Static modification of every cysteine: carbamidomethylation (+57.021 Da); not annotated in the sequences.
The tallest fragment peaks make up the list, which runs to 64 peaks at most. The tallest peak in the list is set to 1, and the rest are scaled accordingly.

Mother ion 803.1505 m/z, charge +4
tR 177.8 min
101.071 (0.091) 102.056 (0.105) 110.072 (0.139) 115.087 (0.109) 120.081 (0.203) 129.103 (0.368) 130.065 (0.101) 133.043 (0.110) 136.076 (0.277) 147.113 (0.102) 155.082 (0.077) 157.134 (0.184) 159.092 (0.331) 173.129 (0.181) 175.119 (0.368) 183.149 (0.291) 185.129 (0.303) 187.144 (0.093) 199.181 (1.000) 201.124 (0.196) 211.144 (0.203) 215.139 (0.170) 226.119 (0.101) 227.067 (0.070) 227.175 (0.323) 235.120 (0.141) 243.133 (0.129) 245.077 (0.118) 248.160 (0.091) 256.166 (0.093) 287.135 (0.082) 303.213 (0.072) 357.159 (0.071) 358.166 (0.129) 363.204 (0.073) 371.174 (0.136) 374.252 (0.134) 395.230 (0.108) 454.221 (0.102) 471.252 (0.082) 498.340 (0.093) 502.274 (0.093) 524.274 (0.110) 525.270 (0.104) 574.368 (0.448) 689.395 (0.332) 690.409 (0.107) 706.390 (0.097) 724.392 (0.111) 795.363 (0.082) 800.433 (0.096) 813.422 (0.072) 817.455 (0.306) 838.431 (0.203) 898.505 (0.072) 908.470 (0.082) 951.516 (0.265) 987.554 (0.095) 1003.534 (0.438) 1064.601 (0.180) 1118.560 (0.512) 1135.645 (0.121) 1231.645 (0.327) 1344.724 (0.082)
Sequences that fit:
* ILEDEPHSKDETPLCTLLDWQDSLAKR | almost certain
Modifications: only the fixed ones
Elemental formula: C139H221N37O48S
Matched intensity: 67%
Bonds covered: 13 of 26
Precursor neutral mass: 3208.573 Da
Order taken from the database: E3-K9, D10-T12, P13-T16, S23-L24
Peak identities: 101.071 = imm(Q); 102.056 = imm(E); 110.072 = imm(H); 133.043 = imm(C(cam)); 157.134 = int(LA-CO); 159.092 = imm(W); 173.129 = int(SL-CO); 175.119 = y1; 183.149 = int(PL-CO); 185.129 = int(LA); 187.144 = int(TL-CO); 199.181 = a2; 201.124 = int(SL); 211.144 = int(PL); 215.139 = int(TL); 227.067 = int(ED-H2O); 227.175 = b2; 235.120 = int(PH); 243.133 = int(LE); 245.077 = int(ED); 303.213 = y2; 371.174 = int(PLC); 374.252 = y3; 502.274 = y8 2+; 525.270 = b9 2+; 574.368 = y5; 689.395 = y6; 800.433 = y7-NH3; 817.455 = y7; 908.470 = y15 2+; 1003.534 = y8; 1118.560 = y9; 1231.645 = y10; 1344.724 = y11

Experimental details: Source organism: Homo sapiens. Sample details: material: peripheral blood mononuclear cells; treatment: inflammatory stimulation; extract: nuclear proteins; method: Q Exactive LC-MS/MS. The peptides result from digestion with trypsin. Fragmentation method: HCD.